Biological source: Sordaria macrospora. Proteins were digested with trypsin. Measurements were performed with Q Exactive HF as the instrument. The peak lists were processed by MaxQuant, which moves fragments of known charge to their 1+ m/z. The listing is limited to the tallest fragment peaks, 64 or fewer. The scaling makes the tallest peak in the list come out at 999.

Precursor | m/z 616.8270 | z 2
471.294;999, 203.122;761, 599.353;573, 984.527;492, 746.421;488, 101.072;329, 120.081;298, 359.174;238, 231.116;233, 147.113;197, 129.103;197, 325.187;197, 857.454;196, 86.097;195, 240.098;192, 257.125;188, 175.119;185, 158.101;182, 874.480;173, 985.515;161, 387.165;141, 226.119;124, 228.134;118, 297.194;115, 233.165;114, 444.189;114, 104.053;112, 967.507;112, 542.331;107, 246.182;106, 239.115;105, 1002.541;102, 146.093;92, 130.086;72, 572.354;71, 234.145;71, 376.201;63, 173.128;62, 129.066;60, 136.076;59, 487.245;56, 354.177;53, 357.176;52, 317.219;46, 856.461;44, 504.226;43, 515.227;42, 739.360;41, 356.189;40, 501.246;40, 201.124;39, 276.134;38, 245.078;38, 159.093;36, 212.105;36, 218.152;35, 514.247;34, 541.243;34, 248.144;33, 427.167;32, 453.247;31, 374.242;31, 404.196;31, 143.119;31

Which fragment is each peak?
147.113 y1 +K; 246.182 y2 +V; 317.219 y3 +A; 374.242 y4 +G; 471.294 y5 +P; 542.331 y6 +A; 599.353 y7 +G; 746.421 y8 +F; 874.480 y9 +Q; 1002.541 y10 +Q; 231.116 b2 +MV; 359.174 b3 +Q; 129.103 y1-H2O; 130.086 y1-NH3; 857.454 y9-NH3; 985.515 y10-NH3; 203.122 a2; 129.066 int GA; 226.119 int GAP; 228.134 int VQ; 257.125 int QQ; 276.134 int QF; 325.187 int PGAV; 404.196 int QQF; 101.072 imm(Q); 104.053 imm(M); 120.081 imm(F)

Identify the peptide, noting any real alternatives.
MVQQFGAPGAVK
Assignment confidence: high
Lower-ranked matches: none in contention

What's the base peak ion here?
m/z 471.294: y5, the last 5 residues (PGAVK), charge 1+.

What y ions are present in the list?
y1, y2, y3, y4, y5, y6, y7, y8, y9 and y10.

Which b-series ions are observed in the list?
b2 and b3.